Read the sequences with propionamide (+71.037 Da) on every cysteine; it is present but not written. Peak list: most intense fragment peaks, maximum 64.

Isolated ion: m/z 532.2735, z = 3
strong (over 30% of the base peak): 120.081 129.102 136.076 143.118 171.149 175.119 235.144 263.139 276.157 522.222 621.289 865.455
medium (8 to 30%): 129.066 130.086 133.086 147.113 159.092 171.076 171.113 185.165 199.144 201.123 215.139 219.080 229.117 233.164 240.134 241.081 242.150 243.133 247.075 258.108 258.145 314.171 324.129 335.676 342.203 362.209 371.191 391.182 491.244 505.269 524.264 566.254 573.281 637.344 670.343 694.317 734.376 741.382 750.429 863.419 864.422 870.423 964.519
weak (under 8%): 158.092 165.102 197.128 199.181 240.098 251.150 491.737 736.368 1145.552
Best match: VYVELQELVMDEK [very high]
Modified residues: none; Elemental formula: C71H115N15O24S; Calculated monoisotopic mass: 1593.7960 Da; Precursor mass error: +1.7 ppm; Explained intensity: 36%; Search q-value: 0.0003; Protein: Band 3 anion transport protein (SLC4A1, P02730); Location: 57-69; Protein's organism: Homo sapiens
Peak assignments: 129.102 y1-H2O, 130.086 y1-NH3, 136.076 Y immonium, 147.113 y1, 235.144 a2, 258.145 y2-H2O, 263.139 b2, 276.157 y2, 342.203 internal VEL, 362.209 b3, 371.191 internal ELQ, 391.182 y3, 505.269 internal YVEL, 522.222 y4, 621.289 y5, 734.376 y6, 863.419 y7, 864.422 y7 isotope
Probably co-isolated: VVDLLYWR (2+), giving 175.119 y1, 199.144 b2, 314.171 b3, 524.264 y3, 637.344 y4, 750.429 y5, 865.455 y6, 964.519 y7

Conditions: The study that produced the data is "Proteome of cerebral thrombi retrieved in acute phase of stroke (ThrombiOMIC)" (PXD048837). Origin (species): Homo sapiens. The sample: material: cerebral thrombus; clinical group: acute ischemic stroke with large vessel occlusion; treatment: mechanical thrombectomy; extract: gel portion 130-40 kDa, in-gel tryptic digest. Digestion enzyme: trypsin. The instrument was Q Exactive, and the fragmentation method was HCD.